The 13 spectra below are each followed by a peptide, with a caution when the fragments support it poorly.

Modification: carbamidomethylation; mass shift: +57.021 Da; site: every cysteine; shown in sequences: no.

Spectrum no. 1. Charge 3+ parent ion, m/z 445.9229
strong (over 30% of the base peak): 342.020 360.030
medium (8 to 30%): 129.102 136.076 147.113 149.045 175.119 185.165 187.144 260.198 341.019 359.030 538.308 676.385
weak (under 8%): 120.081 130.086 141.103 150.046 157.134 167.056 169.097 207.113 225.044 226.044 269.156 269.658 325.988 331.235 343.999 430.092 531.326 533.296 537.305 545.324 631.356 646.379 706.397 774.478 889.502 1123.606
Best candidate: VLAYDKLEK(+27.99)TK (confidence 0.35); something unlisted (confidence 0.65)
Peaks accounted for:
129.10: y(1)-H2O
147.11: y(1)
136.08: imm Y
185.17: a(2)
889.50: y(7)
1123.61: y(9)
646.38: y(5)
130.09: y(1)-NH3
533.30: y(4)
774.48: y(6)

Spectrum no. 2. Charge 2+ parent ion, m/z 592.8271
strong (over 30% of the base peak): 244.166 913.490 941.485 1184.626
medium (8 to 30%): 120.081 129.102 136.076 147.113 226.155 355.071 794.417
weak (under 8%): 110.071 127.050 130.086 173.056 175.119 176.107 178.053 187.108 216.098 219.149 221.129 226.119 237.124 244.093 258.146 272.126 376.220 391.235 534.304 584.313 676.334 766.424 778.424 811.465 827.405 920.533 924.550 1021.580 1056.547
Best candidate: YTIRPYFPK (confidence 0.99)
Peaks accounted for:
941.49: b(7)
913.49: a(7)
244.17: y(2)
120.08: imm F
794.42: b(6)
129.10: y(1)-H2O
147.11: y(1)
136.08: imm Y
226.16: y(2)-H2O
920.53: y(7)
1021.58: y(8)
766.42: a(6)
534.30: b(4)
584.31: precursor-NH3++
237.12: a(2)
130.09: y(1)-NH3
391.24: y(3)

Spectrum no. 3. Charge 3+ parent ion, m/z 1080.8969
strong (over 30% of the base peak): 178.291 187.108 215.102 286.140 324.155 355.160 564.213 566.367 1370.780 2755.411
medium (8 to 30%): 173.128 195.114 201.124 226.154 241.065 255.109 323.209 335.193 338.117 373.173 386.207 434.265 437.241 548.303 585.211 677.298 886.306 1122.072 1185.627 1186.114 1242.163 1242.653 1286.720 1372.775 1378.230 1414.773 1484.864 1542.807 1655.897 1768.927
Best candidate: DVASLGSQLQDTQELLQEET(-18.01)RQKLNVSTK (confidence 0.15); DVASLGSQLQDTQELLQE(-18.01)ETRQKLNVSTK (confidence 0.10); DVASLGSQLQDTQELLQEE(-18.01)TRQKLNVSTK (confidence 0.10); something unlisted (confidence 0.65)
These differ only in where the modification sits.
Peaks accounted for (first sequence):
187.11: a(2)
215.10: b(2)
355.16: b(4)-H2O
2755.41: y(24)
286.14: b(3)
1655.90: y(14)
335.19: y(3)
373.17: b(4)
1542.81: y(13)
1414.77: y(12)
548.30: y(5)
1378.23: y(24)++
434.27: y(4)
386.21: internal LGSQ
1185.63: y(20)++
1242.16: y(21)++

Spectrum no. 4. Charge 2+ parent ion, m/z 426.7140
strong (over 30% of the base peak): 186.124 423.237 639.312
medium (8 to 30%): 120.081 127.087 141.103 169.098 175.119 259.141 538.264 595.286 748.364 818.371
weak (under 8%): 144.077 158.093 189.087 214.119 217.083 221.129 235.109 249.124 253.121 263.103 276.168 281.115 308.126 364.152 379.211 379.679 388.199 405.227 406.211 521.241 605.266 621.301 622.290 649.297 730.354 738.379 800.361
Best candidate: NVTDFTR (confidence 0.99)
Peaks accounted for:
639.31: y(5)
186.12: a(2)
423.24: y(3)
538.26: y(4)
175.12: y(1)
259.14: y(2)-NH3
120.08: imm F
276.17: y(2)
214.12: b(2)
406.21: y(3)-NH3
217.08: internal TD
622.29: y(5)-NH3
158.09: y(1)-NH3
738.38: y(6)
364.15: internal TDF
621.30: y(5)-H2O
249.12: internal FT
521.24: y(4)-NH3
263.10: internal DF
221.13: internal FT-CO
405.23: y(3)-H2O
235.11: internal DF-CO
189.09: internal TD-CO

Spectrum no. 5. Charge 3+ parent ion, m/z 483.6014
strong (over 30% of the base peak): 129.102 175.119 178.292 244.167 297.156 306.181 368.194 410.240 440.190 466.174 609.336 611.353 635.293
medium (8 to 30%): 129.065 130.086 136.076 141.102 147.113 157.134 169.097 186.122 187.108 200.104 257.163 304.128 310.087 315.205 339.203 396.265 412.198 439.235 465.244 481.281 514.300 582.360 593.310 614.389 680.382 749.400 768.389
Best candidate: (+42.01)-APAKAQASAPAQAPK (confidence 0.60); APAK(+42.01)AQASAPAQAPK (confidence 0.20); something unlisted (confidence 0.20)
These differ only in where the modification sits.
Peaks accounted for (first sequence):
611.35: y(6)
129.10: y(1)-H2O
609.34: b(6)
410.24: b(4)
297.16: internal PAQ
306.18: y(6)++
368.19: internal APAQ
244.17: y(2)
514.30: y(5)
147.11: y(1)
130.09: y(1)-NH3
481.28: b(5)
315.21: y(3)
680.38: b(7)
749.40: b(8)-H2O

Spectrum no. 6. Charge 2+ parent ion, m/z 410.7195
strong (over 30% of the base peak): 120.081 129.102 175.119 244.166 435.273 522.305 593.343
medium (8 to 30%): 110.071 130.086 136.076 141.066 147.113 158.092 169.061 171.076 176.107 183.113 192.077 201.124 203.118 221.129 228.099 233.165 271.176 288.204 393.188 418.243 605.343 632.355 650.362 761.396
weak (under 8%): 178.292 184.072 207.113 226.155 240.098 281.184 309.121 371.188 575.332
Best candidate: ST(-18.01)GASFIR (confidence 0.50); S(-18.01)TGASFIR (confidence 0.40)
These differ only in where the modification sits.
Peaks accounted for (first sequence):
522.31: y(4)
175.12: y(1)
120.08: imm F
593.34: y(5)
435.27: y(3)
650.36: y(6)
288.20: y(2)
271.18: y(2)-NH3
141.07: internal T(-18.01)G
158.09: y(1)-NH3
228.10: b(3)
171.08: b(2)
418.24: y(3)-NH3
632.36: y(6)-H2O
575.33: y(5)-H2O

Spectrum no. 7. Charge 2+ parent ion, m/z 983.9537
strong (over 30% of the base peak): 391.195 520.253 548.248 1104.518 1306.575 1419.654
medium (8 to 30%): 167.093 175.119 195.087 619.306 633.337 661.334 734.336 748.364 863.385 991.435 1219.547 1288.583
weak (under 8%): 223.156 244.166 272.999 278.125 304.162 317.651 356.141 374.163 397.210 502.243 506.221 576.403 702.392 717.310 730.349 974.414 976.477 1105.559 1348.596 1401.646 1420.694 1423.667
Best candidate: (-18.01)-ELEGHISDLQEDLDSER (confidence 0.70); something unlisted (confidence 0.30)
Peaks accounted for:
1306.58: y(11)
520.25: a(5)
548.25: b(5)
1419.65: y(12)
391.20: y(3)
619.31: y(5)
863.39: b(8)
175.12: y(1)
1219.55: y(10)
661.33: b(6)
734.34: y(6)
633.34: a(6)
167.09: internal GH-CO
195.09: internal GH
991.44: y(8)
1288.58: y(11)-H2O
748.36: b(7)
976.48: b(9)
1401.65: y(12)-H2O
717.31: y(6)-NH3
974.41: y(8)-NH3
1348.60: b(12)
506.22: y(4)
730.35: b(7)-H2O
304.16: y(2)
374.16: y(3)-NH3

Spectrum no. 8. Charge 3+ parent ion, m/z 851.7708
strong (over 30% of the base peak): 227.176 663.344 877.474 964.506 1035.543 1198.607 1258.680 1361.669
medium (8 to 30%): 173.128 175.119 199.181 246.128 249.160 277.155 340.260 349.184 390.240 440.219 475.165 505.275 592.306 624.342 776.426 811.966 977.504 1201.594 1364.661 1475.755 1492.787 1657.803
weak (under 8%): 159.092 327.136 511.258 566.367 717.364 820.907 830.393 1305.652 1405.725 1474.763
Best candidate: CIEQNITSISFPALGTGNMEIKK selected as M+2 (confidence 0.60); something unlisted (confidence 0.40)
Peaks accounted for:
1258.68: y(12)
1475.76: y(14)-NH3
977.50: y(9)
246.13: a(2)
1492.79: y(14)
1474.76: y(14)-H2O
1405.73: y(13)

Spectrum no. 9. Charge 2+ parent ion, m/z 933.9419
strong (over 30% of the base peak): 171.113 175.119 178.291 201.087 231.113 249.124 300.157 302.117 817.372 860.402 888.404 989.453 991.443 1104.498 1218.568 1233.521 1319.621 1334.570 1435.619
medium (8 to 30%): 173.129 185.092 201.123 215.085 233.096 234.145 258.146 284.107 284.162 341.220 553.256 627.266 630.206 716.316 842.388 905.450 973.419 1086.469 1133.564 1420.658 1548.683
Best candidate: VAEFTTNLMEEE(-18.01)EKSK (confidence 0.20); VAEFTTNLMEEEE(-18.01)KSK (confidence 0.20); VAEFTTNLME(-18.01)EEEKSK (confidence 0.20); VAEFTTNLMEE(-18.01)EEKSK (confidence 0.20); something unlisted (confidence 0.20)
These differ only in where the modification sits.
Peaks accounted for (first sequence):
991.44: y(8)
171.11: b(2)
860.40: y(7)
300.16: b(3)
1319.62: y(11)
1218.57: y(10)
201.09: internal AE
249.12: internal FT
231.11: internal FT-H2O
817.37: b(14)++
1420.66: y(12)
842.39: y(7)-H2O
234.15: y(2)
258.15: internal EK

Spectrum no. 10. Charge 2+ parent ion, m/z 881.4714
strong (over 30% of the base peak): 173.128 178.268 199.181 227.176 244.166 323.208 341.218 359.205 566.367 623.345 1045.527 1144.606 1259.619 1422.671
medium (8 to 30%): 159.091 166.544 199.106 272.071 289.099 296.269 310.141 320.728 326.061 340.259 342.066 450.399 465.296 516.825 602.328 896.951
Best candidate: LLIYDASNLE(+14.02)TGVPSR (confidence 0.35); something unlisted (confidence 0.65)
Peaks accounted for:
1422.67: y(13)
227.18: b(2)
359.21: y(3)
1259.62: y(12)
199.18: a(2)
1144.61: y(11)
340.26: b(3)

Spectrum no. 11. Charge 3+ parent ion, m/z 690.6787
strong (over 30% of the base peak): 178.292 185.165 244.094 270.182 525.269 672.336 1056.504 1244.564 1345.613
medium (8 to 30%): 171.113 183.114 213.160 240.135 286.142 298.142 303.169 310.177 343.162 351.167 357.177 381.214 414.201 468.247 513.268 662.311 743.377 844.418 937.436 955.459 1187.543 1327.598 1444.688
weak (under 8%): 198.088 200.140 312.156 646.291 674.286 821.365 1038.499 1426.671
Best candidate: IVGLDQVTGMTE(-18.01)TAFGSAYK (confidence 0.75); IVGLDQVTGMTET(-18.01)AFGSAYK (confidence 0.05); IVGLDQVTGMT(-18.01)ETAFGSAYK (confidence 0.05)
These differ only in where the modification sits.
Peaks accounted for (first sequence):
185.17: a(2)
1345.61: y(13)
244.09: internal DQ
1244.56: y(12)
672.34: y(6)
1056.50: y(10)
525.27: y(5)
270.18: b(3)
286.14: internal GLD
213.16: b(2)
310.18: y(2)
468.25: y(4)
1327.60: y(13)-H2O
955.46: y(9)
414.20: y(8)-NH3++
1187.54: y(11)
381.21: y(3)
743.38: y(7)
343.16: internal DQV
937.44: y(9)-H2O
357.18: internal LDQ
1444.69: y(14)
171.11: internal GL
844.42: y(8)
1038.50: y(10)-H2O
1426.67: y(14)-H2O

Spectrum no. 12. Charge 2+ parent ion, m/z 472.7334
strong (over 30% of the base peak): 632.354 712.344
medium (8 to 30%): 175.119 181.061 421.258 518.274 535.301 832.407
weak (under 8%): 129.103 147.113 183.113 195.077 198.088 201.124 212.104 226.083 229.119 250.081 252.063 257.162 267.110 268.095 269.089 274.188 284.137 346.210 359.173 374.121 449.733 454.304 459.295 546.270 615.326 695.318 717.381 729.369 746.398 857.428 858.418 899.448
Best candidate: NTN(-17.03)PNFVR (confidence 0.45); N(-17.03)TNPNFVR (confidence 0.30); something unlisted (confidence 0.25)
These differ only in where the modification sits.
Peaks accounted for (first sequence):
632.35: y(5)
712.34: y(6)-NH3
175.12: y(1)
535.30: y(4)
421.26: y(3)
518.27: y(4)-NH3
198.09: b(2)-H2O
615.33: y(5)-NH3
195.08: internal N(-17.03)P
212.10: internal PN
359.17: internal PNF
274.19: y(2)
729.37: y(6)
257.16: y(2)-NH3

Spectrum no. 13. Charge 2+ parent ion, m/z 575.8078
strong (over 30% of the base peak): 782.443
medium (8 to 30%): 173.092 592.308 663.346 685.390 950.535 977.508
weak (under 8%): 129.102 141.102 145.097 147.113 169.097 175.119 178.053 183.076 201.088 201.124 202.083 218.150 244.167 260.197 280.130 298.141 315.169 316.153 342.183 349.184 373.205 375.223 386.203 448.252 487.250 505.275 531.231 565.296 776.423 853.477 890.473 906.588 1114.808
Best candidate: EAPAPPK(+42.01)AEAK (confidence 0.90)
Peaks accounted for:
782.44: y(7)
950.54: y(9)
685.39: y(6)
173.09: a(2)
169.10: internal AP
280.13: b(3)-H2O
141.10: internal AP-CO
853.48: y(8)
129.10: y(1)-H2O
218.15: y(2)
565.30: internal PPK(+42.01)AE
147.11: y(1)
298.14: b(3)
201.09: b(2)
201.12: y(2)-NH3
183.08: b(2)-H2O

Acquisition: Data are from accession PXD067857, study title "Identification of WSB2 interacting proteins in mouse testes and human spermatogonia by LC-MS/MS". Organisms in this study: Homo sapiens and Mus musculus. The study identifies proteins interacting with WSB2 in mouse testes and in a human spermatogonia cell line. Lysates were immunoprecipitated with an anti-WSB2 antibody or control IgG and the co-precipitated proteins identified by label-free LC-MS/MS. Proteins were digested with trypsin. Analysis was carried out on Orbitrap Fusion Lumos. Fragment m/z values are singly charged equivalents where a charge could be assigned, and as recorded otherwise.